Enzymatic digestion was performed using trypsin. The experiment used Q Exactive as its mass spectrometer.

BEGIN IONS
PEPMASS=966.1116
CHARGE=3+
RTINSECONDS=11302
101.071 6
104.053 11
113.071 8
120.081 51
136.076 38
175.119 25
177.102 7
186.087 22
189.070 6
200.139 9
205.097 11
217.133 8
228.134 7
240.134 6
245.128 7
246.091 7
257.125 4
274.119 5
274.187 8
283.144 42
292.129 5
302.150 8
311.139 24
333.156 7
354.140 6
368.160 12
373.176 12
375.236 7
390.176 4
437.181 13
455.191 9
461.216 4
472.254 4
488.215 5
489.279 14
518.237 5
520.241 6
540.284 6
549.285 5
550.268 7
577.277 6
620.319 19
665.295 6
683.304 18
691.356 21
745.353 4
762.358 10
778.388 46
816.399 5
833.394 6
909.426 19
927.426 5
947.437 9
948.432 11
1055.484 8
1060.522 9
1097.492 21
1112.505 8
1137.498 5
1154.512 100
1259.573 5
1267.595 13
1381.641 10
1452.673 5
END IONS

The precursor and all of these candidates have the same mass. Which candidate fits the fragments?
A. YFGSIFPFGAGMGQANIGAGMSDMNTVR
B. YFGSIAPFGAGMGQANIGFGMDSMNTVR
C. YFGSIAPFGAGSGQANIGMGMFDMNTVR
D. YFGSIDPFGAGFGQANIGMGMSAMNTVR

Option D, YFGSIDPFGAGFGQANIGMGMSAMNTVR. b and y ions matched: 9 for A, 8 for B, 8 for C and 21 for D.

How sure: 99%
Peak annotations:
  101.071 imm(Q)
  104.053 imm(M)
  120.081 imm(F)
  136.076 imm(Y)
  175.119 y1
  177.102 internal-FG-CO
  186.087 internal-GQ
  189.070 internal-GM
  200.139 internal-NI-CO
  205.097 internal-FG
  217.133 internal-PF-CO
  228.134 internal-NI
  245.128 internal-PF
  246.091 internal-MN
  257.125 internal-GQA
  274.119 internal-FGS-H2O
  274.187 y2
  283.144 a2
  292.129 internal-FGS
  302.150 y5-NH3 2+
  311.139 b2
  333.156 internal-FGQ
  368.160 b3
  375.236 y3
  390.176 internal-GFGQ
  437.181 b4-H2O
  455.191 b4
  472.254 y4-NH3
  489.279 y4
  550.268 b5-H2O
  577.277 internal-PFGAGF
  620.319 y5
  665.295 b6-H2O
  683.304 b6
  691.356 y6
  778.388 y7
  909.426 y8
  927.426 b8
  948.432 y9-H2O
  1055.484 b10
  1097.492 y10
  1112.505 b11
  1154.512 y11
  1259.573 b12
  1267.595 y12
  1381.641 y13
  1452.673 y14